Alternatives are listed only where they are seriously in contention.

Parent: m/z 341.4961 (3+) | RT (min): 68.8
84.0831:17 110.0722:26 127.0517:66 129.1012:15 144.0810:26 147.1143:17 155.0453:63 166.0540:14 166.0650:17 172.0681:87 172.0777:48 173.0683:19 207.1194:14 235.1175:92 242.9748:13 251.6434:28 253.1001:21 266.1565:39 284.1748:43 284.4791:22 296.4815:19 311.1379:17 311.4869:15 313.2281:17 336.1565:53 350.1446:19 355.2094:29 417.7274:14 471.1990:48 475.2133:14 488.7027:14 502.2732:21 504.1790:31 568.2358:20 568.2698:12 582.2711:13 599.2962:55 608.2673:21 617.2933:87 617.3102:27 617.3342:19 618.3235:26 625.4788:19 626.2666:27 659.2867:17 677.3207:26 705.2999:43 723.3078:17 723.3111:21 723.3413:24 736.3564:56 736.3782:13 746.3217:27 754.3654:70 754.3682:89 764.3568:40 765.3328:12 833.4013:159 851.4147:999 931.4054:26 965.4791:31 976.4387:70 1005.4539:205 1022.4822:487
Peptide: GNPHDFAHK
Match probability: 99%
PTMs: none
Formula: C45H63N15O13
Monoisotopic mass: 1021.4730 Da
Precursor mass error: -6.4 ppm
Intensity explained: 61%
Bonds covered: 7 of 8
Neutral mass: 1021.466 Da
Order taken from the database: G1-N2
Identified fragments: y7 (851.41), precursor (1022.48), y7-H2O (833.40), int PH (235.12), y6 (754.37), b2-NH3 (155.05), y6-H2O (736.36), y5-H2O (599.30), int HDFA (471.20), y2 (284.17), b5-NH3 (504.18), y3 (355.21), y4^2 (251.64), y5 (617.31), H immonium (110.07), y7^3 (284.48), y4 (502.27), int PHD (350.14), y1 (147.11), y1-H2O (129.10)

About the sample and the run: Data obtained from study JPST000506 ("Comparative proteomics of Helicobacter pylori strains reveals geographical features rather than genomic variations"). Recorded for this sample: organism: Helicobacter pylori. The proteins underwent trypsin digestion.